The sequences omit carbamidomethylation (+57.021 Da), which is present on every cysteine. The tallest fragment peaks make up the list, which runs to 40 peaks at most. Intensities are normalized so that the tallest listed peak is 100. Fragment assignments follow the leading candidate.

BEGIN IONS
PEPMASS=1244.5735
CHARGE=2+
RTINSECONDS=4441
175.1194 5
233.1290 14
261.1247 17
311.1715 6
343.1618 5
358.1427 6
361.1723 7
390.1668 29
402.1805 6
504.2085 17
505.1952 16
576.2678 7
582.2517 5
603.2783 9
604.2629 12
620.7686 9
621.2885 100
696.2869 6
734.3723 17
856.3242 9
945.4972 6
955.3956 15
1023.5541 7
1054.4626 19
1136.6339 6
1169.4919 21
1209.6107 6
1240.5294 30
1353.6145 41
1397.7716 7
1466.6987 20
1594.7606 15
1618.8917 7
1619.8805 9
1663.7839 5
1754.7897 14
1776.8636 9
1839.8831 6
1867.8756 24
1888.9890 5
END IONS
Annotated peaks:
mz,ion
233.13,internal PY-CO
261.12,internal PY
343.16,y3-H2O+
361.17,y3+
390.17,internal PYE
402.18,internal LQC
504.21,internal PYEN
582.25,b5+
603.28,y5-H2O+
604.26,y5-NH3+
620.77,b11++
621.29,y5+
734.37,y6+
856.32,b7+
955.40,b8+
1054.46,b9+
1169.49,b10+
1240.53,b11+
1353.61,b12+
1466.70,b13+
1594.76,b14+
1754.79,b15+
1839.88,a16+
1867.88,b16+
Sequence: SDIEHNCVVDAILQCLPYENV - secure
PTMs: only the fixed ones; Chemical formula: C106H166N28O37S2; Theoretical neutral mass: 2487.1410 Da; Error: -3.4 ppm; Bonds covered: 12 of 20; Observed mass: 2487.132 Da; Residues whose order the peaks leave open: S1-H5, N6-C7, P17-Y18, E19-V21

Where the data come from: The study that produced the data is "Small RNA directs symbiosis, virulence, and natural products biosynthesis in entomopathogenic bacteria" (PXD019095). organism=Photorhabdus laumondii. Cleaved with trypsin. MS used: Q Exactive.